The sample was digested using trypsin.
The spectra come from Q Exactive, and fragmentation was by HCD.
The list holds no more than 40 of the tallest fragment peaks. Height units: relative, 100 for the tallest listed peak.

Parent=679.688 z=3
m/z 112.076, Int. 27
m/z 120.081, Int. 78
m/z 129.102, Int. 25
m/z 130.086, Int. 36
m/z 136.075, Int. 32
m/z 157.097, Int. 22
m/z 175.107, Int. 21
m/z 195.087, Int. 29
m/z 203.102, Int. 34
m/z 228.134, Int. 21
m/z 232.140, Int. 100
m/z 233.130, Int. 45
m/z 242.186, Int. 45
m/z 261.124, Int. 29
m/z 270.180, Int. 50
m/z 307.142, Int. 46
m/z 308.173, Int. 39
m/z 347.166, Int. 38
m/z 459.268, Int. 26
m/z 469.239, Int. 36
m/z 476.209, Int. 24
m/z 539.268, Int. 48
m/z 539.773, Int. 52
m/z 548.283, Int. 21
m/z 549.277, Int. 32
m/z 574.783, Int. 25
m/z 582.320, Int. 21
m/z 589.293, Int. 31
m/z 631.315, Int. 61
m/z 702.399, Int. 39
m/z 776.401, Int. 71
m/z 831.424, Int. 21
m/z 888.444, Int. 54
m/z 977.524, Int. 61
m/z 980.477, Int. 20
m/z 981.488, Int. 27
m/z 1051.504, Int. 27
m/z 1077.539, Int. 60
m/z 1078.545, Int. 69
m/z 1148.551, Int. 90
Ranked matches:
* GHIPGSINIPYGELLEN(+0.98)GR (confidence 99%)
Modifications: deamidation on N17
Calculated monoisotopic mass: 2036.0327 Da
Matched intensity: 51%
Backbone bonds with an ion: 12 of 18
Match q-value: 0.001
Matched peaks: y2 (232.140); y10 (1148.551); b8 (776.401); y11²⁺ (631.315); y8 (888.444); int PY-CO (233.130); b3 (308.173); y3 (347.166); int PGSIN (469.239); imm(Y) (136.075); b6 (549.277); y5 (589.293); b2 (195.087); int PY (261.124); y9 (1051.504); y10²⁺ (574.783); y4 (476.209); int IN (228.134); int PGSINI (582.320); y7 (831.424)